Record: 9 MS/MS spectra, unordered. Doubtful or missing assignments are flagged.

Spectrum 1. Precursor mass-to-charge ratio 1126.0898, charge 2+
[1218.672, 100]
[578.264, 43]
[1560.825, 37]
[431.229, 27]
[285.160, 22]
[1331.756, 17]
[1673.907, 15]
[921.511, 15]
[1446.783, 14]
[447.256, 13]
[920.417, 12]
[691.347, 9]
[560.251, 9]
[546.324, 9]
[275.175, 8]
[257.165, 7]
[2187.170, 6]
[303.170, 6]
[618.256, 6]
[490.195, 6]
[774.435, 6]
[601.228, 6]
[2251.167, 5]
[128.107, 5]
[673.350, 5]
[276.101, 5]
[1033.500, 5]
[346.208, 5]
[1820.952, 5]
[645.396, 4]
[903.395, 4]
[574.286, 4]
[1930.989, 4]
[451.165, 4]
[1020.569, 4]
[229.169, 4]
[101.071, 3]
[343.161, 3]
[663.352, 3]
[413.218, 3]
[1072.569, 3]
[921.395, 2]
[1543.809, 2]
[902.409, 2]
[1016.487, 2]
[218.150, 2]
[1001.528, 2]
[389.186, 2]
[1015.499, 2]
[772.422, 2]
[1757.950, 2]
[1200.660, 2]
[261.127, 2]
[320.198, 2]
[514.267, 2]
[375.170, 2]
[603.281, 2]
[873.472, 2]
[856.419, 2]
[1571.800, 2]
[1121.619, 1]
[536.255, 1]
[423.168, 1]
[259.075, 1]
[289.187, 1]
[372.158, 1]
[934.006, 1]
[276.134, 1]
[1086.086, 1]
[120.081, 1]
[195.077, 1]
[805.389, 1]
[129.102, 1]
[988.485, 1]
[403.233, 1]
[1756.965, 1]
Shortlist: {"[Acetyl]-LFQM[Oxidation]INDLPTVFEVVTGAAK": "tentative"}
Measured neutral mass: 2250.165 Da
Fragment assignments: {"101.07": "imm. Q", "120.08": "imm. F", "128.11": "a(1)", "129.10": "y(1)-H2O", "218.15": "y(2)", "261.13": "int(M[Oxidation]I)", "275.18": "a(2)", "276.10": "int(QM[Oxidation])", "276.13": "int(FQ)", "285.16": "b(2)-H2O", "289.19": "y(3)", "303.17": "b(2)", "343.16": "int(IND)", "346.21": "y(4)", "375.17": "int(M[Oxidation]IN)", "389.19": "int(QM[Oxidation]I)", "403.23": "a(3)", "413.22": "b(3)-H2O", "423.17": "int(FQM[Oxidation])", "431.23": "b(3)", "447.26": "y(5)", "490.20": "int(M[Oxidation]IND)", "514.27": "b(4)-CH4SO", "536.26": "int(FQM[Oxidation]I)", "546.32": "y(6)", "560.25": "b(4)-H2O", "574.29": "int(PTVFE)", "578.26": "b(4)", "645.40": "y(7)", "663.35": "a(5)", "673.35": "int(PTVFEV)", "691.35": "b(5)", "774.44": "y(8)", "805.39": "b(6)", "856.42": "b(7)-CH4SO", "902.41": "b(7)-H2O", "903.40": "b(7)-NH3", "920.42": "b(7)", "921.51": "y(9)", "1015.50": "b(8)-H2O", "1020.57": "y(10)", "1033.50": "b(8)", "1121.62": "y(11)", "1200.66": "y(12)-H2O", "1218.67": "y(12)", "1331.76": "y(13)", "1446.78": "y(14)", "1543.81": "y(15)-NH3", "1560.83": "y(15)", "1673.91": "y(16)", "1820.95": "y(17)", "1930.99": "y(18)-H2O", "2251.17": "prec"}

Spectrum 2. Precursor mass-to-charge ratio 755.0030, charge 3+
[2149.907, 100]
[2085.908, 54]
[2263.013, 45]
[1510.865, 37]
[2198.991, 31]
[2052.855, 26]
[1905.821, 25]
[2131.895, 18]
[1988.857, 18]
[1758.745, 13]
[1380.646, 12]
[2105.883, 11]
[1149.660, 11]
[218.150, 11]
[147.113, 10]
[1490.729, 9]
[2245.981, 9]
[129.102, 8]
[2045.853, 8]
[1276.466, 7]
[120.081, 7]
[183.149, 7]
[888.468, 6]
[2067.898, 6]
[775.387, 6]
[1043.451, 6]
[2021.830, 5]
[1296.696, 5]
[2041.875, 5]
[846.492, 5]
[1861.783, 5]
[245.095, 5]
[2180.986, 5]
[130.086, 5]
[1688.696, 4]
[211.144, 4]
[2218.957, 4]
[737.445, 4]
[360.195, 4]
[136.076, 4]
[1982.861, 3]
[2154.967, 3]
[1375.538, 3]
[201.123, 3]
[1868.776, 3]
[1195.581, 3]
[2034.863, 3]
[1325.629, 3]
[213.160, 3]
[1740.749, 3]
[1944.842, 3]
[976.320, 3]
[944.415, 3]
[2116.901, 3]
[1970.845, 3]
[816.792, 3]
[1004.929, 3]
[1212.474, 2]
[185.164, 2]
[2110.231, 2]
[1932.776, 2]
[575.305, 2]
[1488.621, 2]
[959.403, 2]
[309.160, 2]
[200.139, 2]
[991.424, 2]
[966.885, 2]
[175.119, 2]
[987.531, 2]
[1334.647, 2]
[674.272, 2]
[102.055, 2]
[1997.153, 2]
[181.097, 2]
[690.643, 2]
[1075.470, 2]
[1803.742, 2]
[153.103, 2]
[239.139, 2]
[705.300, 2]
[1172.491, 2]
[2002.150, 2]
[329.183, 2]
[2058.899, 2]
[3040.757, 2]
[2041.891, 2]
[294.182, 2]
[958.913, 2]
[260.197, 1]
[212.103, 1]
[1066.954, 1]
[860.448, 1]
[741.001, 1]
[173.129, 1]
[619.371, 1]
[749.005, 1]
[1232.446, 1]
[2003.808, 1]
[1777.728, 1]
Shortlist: {"LPM[Oxidation]FGC[Carbamidomethyl]TDATQVLAEVEEAK plus a calcium ion in place of two protons (+37.947 Da), site not determined": "fairly confident"}
Measured neutral mass: 2261.987 Da
Fragment assignments: {"102.06": "imm. E", "120.08": "imm. F", "129.10": "y(1)-H2O", "130.09": "y(1)-NH3", "147.11": "y(1)", "183.15": "a(2)", "185.16": "int(VL-CO)", "200.14": "y(2)-H2O", "201.12": "y(2)-NH3", "211.14": "b(2)", "213.16": "int(VL)", "218.15": "y(2)", "245.10": "int(PM[Oxidation])", "294.18": "b(3)-CH4SO", "329.18": "y(3)-H2O", "575.31": "y(5)", "749.01": "prec-H2O 3+", "775.39": "y(7)", "888.47": "y(8)", "944.42": "y(17)-H2O 2+", "976.32": "b(8)", "987.53": "y(9)", "1066.95": "y(19)-NH3 2+", "1212.47": "b(11)-CH4SO", "1276.47": "b(11)", "1375.54": "b(12)", "1488.62": "b(13)", "1688.70": "b(15)", "1740.75": "y(16)-H2O", "1758.75": "y(16)", "1905.82": "y(17)", "1988.86": "y(18)-CH4SO", "2034.86": "y(18)-H2O", "2045.85": "b(18)", "2052.86": "y(18)", "2085.91": "y(19)-CH4SO", "2116.90": "b(19)", "2131.90": "y(19)-H2O", "2149.91": "y(19)"}

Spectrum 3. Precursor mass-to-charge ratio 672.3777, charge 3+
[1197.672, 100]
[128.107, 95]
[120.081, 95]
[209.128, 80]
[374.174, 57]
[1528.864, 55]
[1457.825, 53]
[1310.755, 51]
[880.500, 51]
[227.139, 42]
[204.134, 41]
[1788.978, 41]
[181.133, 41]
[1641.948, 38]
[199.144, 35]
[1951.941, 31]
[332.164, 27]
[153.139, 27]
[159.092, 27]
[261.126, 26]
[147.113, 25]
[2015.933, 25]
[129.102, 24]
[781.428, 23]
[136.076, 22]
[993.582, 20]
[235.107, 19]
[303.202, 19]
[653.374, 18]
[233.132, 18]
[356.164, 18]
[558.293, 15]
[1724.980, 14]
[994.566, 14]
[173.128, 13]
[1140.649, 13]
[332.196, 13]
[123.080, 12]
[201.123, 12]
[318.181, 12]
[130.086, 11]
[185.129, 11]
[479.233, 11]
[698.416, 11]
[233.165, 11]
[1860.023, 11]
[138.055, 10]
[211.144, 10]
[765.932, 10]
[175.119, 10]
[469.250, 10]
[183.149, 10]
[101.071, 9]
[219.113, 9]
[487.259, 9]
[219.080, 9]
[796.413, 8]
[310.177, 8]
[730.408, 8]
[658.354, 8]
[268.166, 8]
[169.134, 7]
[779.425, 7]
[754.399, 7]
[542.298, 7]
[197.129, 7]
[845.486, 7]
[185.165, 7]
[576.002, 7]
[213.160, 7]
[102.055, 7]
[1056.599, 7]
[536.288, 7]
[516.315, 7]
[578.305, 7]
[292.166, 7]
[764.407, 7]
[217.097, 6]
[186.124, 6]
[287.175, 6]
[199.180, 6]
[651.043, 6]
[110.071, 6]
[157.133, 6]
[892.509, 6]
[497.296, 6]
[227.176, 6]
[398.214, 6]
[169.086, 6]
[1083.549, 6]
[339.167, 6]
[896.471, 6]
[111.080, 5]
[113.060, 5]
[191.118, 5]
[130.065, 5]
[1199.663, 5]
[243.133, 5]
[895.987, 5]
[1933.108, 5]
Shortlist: {"[Acetyl]-LAM[Oxidation]LAFLGFIVQHNVVGK": "leaning"}
Measured neutral mass: 2014.111 Da
Fragment assignments: {"101.07": "imm. Q", "110.07": "imm. H", "120.08": "imm. F", "128.11": "a(1)", "129.10": "y(1)-H2O", "130.09": "y(1)-NH3", "147.11": "y(1)", "157.13": "int(LA-CO)", "185.13": "int(LA)", "185.17": "int(IV-CO)", "186.12": "y(2)-H2O", "191.12": "int(AF-CO)", "199.14": "a(2)", "204.13": "y(2)", "209.13": "b(2)-H2O", "213.16": "int(IV)", "219.08": "int(AM[Oxidation])", "219.11": "int(AF)", "227.14": "b(2)", "233.13": "int(M[Oxidation]L-CO)", "261.13": "int(M[Oxidation]L)", "303.20": "y(3)", "310.18": "b(3)-CH4SO", "318.18": "int(FLG)", "332.16": "int(AM[Oxidation]L)", "332.20": "int(LAF)", "356.16": "b(3)-H2O", "374.17": "b(3)", "469.25": "b(4)-H2O", "479.23": "int(M[Oxidation]LAF)", "487.26": "b(4)", "497.30": "y(9) 2+", "516.32": "y(5)", "558.29": "b(5)", "651.04": "prec-CH4SO 3+", "653.37": "y(6)", "764.41": "y(7)-NH3", "781.43": "y(7)", "880.50": "y(8)", "993.58": "y(9)", "1140.65": "y(10)", "1197.67": "y(11)", "1310.76": "y(12)", "1457.83": "y(13)", "1528.86": "y(14)", "1641.95": "y(15)", "1724.98": "y(16)-CH4SO", "1788.98": "y(16)", "1860.02": "y(17)"}

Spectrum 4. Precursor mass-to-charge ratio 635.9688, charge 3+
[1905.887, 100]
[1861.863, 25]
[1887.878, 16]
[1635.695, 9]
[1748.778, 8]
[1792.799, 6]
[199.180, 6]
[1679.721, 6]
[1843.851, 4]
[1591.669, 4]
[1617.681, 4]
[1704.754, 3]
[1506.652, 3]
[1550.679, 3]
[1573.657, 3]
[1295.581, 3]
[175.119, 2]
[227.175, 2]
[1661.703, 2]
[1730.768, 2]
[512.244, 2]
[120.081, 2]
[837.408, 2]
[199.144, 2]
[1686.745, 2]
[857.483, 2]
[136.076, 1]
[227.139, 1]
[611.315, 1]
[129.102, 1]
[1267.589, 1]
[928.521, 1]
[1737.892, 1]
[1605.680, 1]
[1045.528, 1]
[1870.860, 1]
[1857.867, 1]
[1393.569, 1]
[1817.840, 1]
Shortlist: {"LLELSSTWTPEVSSYR with a calcium ion in place of two protons (+37.947 Da); the site is not settled": "tentative"}
Measured neutral mass: 1904.885 Da
Fragment assignments: {"136.08": "imm. Y", "175.12": "y(1)", "199.18": "a(2)", "227.18": "b(2)", "512.24": "y(4)", "611.32": "y(5)", "1267.59": "a(11)", "1295.58": "b(11)", "1550.68": "y(13)", "1661.70": "y(14)-H2O", "1679.72": "y(14)", "1792.80": "y(15)", "1905.89": "prec"}

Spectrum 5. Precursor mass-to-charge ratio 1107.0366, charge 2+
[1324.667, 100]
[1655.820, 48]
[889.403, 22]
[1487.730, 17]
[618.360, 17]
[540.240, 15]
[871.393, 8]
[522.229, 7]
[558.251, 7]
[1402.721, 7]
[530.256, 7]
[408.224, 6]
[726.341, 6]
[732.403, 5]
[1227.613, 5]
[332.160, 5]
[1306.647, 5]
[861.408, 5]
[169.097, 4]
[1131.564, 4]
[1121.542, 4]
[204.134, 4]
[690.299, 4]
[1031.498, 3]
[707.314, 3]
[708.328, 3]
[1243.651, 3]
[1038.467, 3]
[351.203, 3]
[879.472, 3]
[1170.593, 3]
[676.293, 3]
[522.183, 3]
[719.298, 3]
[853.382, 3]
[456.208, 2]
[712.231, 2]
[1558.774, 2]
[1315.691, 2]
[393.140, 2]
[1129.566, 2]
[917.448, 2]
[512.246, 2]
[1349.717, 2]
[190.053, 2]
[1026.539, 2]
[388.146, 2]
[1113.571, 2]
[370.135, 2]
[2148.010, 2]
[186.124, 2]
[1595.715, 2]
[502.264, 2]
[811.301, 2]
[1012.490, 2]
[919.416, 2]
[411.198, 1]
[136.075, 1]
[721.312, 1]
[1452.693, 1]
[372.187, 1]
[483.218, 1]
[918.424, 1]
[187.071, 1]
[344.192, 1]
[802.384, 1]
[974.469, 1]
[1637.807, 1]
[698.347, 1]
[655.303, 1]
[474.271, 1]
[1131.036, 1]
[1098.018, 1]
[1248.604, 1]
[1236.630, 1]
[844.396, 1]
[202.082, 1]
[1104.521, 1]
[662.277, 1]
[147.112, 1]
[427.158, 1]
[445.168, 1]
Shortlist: {"GLGGSGEPAYPGGSFFNPLGFGK": "leaning"}
Measured neutral mass: 2212.059 Da
Fragment assignments: {"136.08": "imm. Y", "147.11": "y(1)", "169.10": "int(PA)", "186.12": "y(2)-H2O", "187.07": "int(GE)", "202.08": "int(GGS)", "204.13": "y(2)", "332.16": "int(PAY)", "344.19": "a(5)", "351.20": "y(3)", "372.19": "b(5)", "408.22": "y(4)", "411.20": "b(6)-H2O", "530.26": "a(7)", "540.24": "b(7)-H2O", "558.25": "b(7)", "618.36": "y(6)", "655.30": "b(8)", "698.35": "a(9)", "708.33": "b(9)-H2O", "726.34": "b(9)", "732.40": "y(7)", "861.41": "a(10)", "871.39": "b(10)-H2O", "879.47": "y(8)", "889.40": "b(10)", "1026.54": "y(9)", "1113.57": "y(10)", "1170.59": "y(11)", "1227.61": "y(12)", "1306.65": "y(13)-H2O", "1324.67": "y(13)", "1487.73": "y(14)", "1558.77": "y(15)", "1595.72": "b(17)", "1637.81": "y(16)-H2O", "1655.82": "y(16)"}

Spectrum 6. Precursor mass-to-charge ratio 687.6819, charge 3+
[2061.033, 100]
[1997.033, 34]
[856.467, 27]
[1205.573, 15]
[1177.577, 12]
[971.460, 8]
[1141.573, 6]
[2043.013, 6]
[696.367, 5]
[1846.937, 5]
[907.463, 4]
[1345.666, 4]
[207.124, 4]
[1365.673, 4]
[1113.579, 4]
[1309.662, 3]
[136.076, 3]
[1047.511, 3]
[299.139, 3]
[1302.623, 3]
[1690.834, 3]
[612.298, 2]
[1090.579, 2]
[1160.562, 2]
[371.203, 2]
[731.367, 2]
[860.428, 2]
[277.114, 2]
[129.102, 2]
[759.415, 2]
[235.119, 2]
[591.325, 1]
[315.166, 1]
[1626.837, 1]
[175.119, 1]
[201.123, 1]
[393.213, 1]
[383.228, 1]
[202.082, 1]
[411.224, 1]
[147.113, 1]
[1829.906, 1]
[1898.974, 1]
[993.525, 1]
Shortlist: unassigned
Measured neutral mass: 2060.024 Da

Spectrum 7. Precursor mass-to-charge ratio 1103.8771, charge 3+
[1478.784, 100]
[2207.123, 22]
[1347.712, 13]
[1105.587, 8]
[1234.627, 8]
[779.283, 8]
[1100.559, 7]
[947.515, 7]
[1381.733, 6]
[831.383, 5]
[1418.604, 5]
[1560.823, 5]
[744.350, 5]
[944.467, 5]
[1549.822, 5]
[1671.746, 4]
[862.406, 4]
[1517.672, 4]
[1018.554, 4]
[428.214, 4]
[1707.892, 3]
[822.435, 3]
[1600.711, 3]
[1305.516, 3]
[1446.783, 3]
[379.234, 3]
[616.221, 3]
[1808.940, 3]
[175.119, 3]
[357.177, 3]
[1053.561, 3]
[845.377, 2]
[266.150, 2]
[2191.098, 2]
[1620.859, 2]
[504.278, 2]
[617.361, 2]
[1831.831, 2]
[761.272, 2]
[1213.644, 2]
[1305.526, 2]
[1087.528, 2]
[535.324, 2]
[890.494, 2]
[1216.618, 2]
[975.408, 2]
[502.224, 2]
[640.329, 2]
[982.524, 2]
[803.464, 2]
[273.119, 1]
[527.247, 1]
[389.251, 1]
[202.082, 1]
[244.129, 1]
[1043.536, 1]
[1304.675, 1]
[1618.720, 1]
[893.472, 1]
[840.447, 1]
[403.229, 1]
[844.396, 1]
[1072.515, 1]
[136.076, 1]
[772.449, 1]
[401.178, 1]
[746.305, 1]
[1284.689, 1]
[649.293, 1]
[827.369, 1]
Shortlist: {"ADEN[Deamidated]GGAYPVSNELVTAAAPPALGVLSPEDIDR": "fairly confident"}
Bond coverage: 20 of 32; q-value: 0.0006; Measured neutral mass: 3308.609 Da
Fragment assignments: {"136.08": "imm. Y", "175.12": "y(1)", "202.08": "int(SN)", "244.13": "int(TAA)", "266.15": "int(APP)", "273.12": "y(2)-NH3", "357.18": "int(NEL)", "379.23": "int(PPAL)", "403.23": "y(3)", "527.25": "int(PVSNE)", "535.32": "int(PPALGV)", "616.22": "b(7)", "640.33": "int(PVSNEL)", "744.35": "y(6)", "761.27": "b(8)-H2O", "779.28": "b(8)", "831.38": "y(7)", "944.47": "y(8)", "975.41": "b(10)", "1043.54": "y(9)", "1100.56": "y(10)", "1213.64": "y(11)", "1284.69": "y(12)", "1305.53": "b(13)", "1347.71": "y(26) 2+", "1381.73": "y(13)", "1418.60": "b(14)", "1478.78": "y(14)", "1517.67": "b(15)", "1549.82": "y(15)", "1600.71": "b(16)-H2O", "1618.72": "b(16)", "1620.86": "y(16)", "1671.75": "b(17)-H2O", "1831.83": "b(19)"}

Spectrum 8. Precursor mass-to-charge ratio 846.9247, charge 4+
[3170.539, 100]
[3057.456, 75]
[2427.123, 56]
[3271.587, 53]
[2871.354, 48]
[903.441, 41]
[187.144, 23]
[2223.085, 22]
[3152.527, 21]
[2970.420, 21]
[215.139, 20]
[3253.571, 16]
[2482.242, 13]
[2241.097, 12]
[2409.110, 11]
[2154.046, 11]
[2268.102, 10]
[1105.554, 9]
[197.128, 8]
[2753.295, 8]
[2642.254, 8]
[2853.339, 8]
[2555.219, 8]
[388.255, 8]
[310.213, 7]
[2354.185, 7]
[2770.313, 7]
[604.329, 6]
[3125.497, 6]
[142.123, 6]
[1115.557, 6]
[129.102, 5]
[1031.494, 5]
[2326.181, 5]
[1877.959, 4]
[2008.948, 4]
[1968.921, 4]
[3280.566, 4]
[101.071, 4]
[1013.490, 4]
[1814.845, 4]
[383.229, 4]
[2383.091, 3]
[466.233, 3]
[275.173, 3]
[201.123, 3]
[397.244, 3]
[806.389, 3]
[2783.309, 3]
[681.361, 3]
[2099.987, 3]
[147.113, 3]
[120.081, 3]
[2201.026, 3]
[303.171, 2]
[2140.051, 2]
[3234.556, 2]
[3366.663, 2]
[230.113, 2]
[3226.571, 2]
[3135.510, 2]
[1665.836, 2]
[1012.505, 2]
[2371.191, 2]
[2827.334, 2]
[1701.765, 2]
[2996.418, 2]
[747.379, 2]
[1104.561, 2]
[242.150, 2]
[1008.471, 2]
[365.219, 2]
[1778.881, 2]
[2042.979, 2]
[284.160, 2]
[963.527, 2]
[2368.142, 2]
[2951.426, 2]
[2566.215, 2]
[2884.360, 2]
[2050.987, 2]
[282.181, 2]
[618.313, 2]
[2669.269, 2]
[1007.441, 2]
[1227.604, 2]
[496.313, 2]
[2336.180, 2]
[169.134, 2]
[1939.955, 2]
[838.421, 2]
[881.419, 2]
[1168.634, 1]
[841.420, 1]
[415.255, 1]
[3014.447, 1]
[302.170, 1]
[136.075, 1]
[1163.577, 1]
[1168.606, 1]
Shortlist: no peptide assigned
Measured neutral mass: 3383.670 Da

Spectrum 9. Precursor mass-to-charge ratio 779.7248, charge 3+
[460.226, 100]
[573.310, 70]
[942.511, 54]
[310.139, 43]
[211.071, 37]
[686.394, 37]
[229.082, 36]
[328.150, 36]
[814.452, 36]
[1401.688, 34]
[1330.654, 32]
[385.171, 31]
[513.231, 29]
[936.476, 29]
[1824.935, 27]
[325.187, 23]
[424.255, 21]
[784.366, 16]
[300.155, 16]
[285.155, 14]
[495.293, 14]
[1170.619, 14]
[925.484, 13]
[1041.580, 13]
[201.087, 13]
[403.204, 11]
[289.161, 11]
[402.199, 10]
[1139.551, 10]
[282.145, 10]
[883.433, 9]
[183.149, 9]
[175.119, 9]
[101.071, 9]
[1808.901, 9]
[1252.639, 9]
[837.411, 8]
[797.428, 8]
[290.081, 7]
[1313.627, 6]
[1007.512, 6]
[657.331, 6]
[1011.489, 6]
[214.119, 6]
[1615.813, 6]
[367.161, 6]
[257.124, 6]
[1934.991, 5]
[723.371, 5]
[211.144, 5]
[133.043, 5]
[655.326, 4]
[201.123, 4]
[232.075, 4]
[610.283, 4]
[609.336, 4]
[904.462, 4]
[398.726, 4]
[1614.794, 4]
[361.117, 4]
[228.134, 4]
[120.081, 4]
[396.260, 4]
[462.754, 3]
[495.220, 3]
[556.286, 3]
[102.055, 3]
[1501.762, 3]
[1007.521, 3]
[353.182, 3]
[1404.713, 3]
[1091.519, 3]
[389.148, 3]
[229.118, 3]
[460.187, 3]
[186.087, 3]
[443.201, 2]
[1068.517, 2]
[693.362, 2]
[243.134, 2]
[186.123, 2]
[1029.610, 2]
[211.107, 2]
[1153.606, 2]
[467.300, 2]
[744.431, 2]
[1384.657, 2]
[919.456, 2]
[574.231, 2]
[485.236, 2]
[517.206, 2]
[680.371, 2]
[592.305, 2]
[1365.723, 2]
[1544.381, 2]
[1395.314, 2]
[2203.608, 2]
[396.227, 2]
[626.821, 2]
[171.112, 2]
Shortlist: {"[Delta:H(2)C(2)]-DSVGQPINVAC[Carbamidomethyl]EVQQLLGNNR": "fairly confident"}
Bond coverage: 19 of 20; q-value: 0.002; Measured neutral mass: 2336.153 Da
Fragment assignments: {"101.07": "imm. Q", "102.06": "imm. E", "133.04": "imm. C(cam)", "171.11": "int(VA)", "175.12": "y(1)", "183.15": "int(PI-CO)", "186.09": "int(GQ)", "186.12": "int(NV-CO)", "201.09": "a(2)", "201.12": "int(EV-CO)", "211.07": "b(2)-H2O", "211.11": "int(EV-H2O)", "211.14": "int(PI)", "214.12": "int(NV)", "228.13": "int(IN)", "229.08": "b(2)", "229.12": "int(EV)", "232.08": "int(AC[Carbamidomethyl])", "257.12": "int(QQ)", "285.16": "int(VGQ)", "289.16": "y(2)", "290.08": "int(C[Carbamidomethyl]E)", "300.16": "a(3)", "310.14": "b(3)-H2O", "325.19": "int(PIN)", "328.15": "b(3)", "361.12": "int(AC[Carbamidomethyl]E)", "367.16": "b(4)-H2O", "385.17": "b(4)", "389.15": "int(C[Carbamidomethyl]EV)", "403.20": "y(3)", "424.26": "int(PINV)", "443.20": "y(4)-NH3", "460.19": "int(VAC[Carbamidomethyl]E)", "460.23": "y(4)", "485.24": "a(5)", "495.22": "b(5)-H2O", "495.29": "int(PINVA)", "513.23": "b(5)", "517.21": "int(C[Carbamidomethyl]EVQ)", "556.29": "y(5)-NH3", "573.31": "y(5)", "610.28": "b(6)", "655.33": "int(PINVAC[Carbamidomethyl])", "686.39": "y(6)", "723.37": "b(7)", "797.43": "y(7)-NH3", "814.45": "y(7)", "837.41": "b(8)", "904.46": "y(16)-NH3 2+", "919.46": "b(9)-NH3", "925.48": "y(8)-NH3", "936.48": "b(9)", "942.51": "y(8)", "1007.51": "b(10)", "1041.58": "y(9)", "1170.62": "y(10)", "1313.63": "y(11)-NH3", "1330.65": "y(11)", "1384.66": "y(12)-NH3", "1401.69": "y(12)", "1614.79": "y(14)", "1824.94": "y(16)"}

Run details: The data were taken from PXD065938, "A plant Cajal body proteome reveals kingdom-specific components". The sample is from Nicotiana benthamiana. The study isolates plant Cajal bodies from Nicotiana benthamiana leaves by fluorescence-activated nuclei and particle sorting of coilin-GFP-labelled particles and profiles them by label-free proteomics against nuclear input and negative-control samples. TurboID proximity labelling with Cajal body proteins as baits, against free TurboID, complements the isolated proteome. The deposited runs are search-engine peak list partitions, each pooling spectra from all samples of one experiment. Formaldehyde-fixed leaves; FANS then FAPS of CoilinA-GFP particles, ultracentrifugation; or TurboID biotin labelling with streptavidin enrichment. SDS-PAGE in-gel digestion, C18 StageTips; nanoLC-MS/MS on Exploris 480 (top20 HCD) or Q Exactive HF (top7). Proteolysis was carried out with trypsin. Peaks come from MaxQuant's processed lists, in which most multiply charged fragments are given as 1+.